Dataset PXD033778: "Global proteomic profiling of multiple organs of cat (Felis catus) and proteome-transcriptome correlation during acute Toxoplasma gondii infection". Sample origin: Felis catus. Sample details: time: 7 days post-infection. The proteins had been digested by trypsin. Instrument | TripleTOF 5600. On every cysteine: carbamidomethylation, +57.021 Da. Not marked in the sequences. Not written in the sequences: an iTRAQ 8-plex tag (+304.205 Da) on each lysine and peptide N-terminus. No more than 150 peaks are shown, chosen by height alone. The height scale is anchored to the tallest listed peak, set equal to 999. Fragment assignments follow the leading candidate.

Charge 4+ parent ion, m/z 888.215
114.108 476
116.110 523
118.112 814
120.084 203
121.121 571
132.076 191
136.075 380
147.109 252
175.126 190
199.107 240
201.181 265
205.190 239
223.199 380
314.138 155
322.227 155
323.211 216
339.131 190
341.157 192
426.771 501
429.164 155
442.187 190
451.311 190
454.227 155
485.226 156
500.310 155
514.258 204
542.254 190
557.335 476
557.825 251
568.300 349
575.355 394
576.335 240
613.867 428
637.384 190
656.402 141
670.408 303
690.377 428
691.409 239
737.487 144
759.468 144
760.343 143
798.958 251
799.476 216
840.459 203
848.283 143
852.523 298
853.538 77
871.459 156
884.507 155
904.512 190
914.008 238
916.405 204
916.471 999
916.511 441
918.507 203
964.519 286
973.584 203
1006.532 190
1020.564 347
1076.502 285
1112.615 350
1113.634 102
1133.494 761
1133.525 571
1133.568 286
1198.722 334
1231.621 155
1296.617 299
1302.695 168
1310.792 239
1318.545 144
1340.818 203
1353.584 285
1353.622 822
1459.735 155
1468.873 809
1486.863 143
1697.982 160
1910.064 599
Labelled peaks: y5 (575.355) | y6 (690.377) | y8 (916.471) | y9 (1076.502) | y10 (1133.525) | y12 (1353.622) | b2 (852.523) | b2^2 (426.771) | b3^2 (500.310) | b4 (1113.634) | b4^2 (557.335) | b5^2 (613.867) | b6^2 (670.408) | b7 (1468.873) | b8^2 (798.958) | b9 (1697.982) | b10^2 (914.008) | b11^2 (964.519) | b11-H2O (1910.064) | internal PEDS (429.164) | Y immonium (136.075) | reporter (114.108) | reporter (116.110) | reporter (118.112) | reporter (121.121)
Best hit: KDFNLLEQTETLGVGYGCPEDSLISR
Reliability: secure, 99%
Molecular formula: C141[13C]14H249N39[15N]2O51S; Bond coverage: 16 of 25; Protein's organism: Felis catus